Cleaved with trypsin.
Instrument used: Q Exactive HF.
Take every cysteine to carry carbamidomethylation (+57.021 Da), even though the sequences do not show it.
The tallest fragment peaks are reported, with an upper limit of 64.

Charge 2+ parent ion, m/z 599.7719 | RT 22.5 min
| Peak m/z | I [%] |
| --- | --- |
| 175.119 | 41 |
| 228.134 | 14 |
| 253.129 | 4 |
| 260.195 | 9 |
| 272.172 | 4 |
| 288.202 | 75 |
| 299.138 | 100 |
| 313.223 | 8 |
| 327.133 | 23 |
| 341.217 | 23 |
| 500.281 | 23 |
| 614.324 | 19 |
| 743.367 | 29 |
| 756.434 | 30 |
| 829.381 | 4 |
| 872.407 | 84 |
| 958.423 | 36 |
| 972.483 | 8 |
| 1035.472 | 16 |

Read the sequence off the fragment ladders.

With m/z 599.7719 and charge 2+, the precursor has a neutral mass of 1197.529 Da.

We read the y series from the C-terminus, starting from water plus a proton (19.018):
y1 175.119: +156.101 = R
y2 288.202: +113.083 = L/I
y4 500.281: +212.079 = a gap that may be D + P (this step gives no order)
y5 614.324: +114.043 = N
y6 743.367: +129.043 = E
y7 872.407: +129.040 = E
y8 1035.472: +163.065 = Y
From the last y ion up to MH+: 163.06 = Y

These steps get as far as YYEEN[212.079]LR, leaving the gaps open. Leu and Ile weigh the same, so both are written L.

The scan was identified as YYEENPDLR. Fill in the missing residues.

- PD: calculated 212.080, observed 212.079
Total: 1197.530 Da calculated, 1197.529 Da from the precursor.

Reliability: 99%
Ion assignments: 175.119 y1 +R | 288.202 y2 +L | 500.281 y4 +PD | 614.324 y5 +N | 743.367 y6 +E | 872.407 y7 +E | 1035.472 y8 +Y | 327.133 b2 +YY | 299.138 a2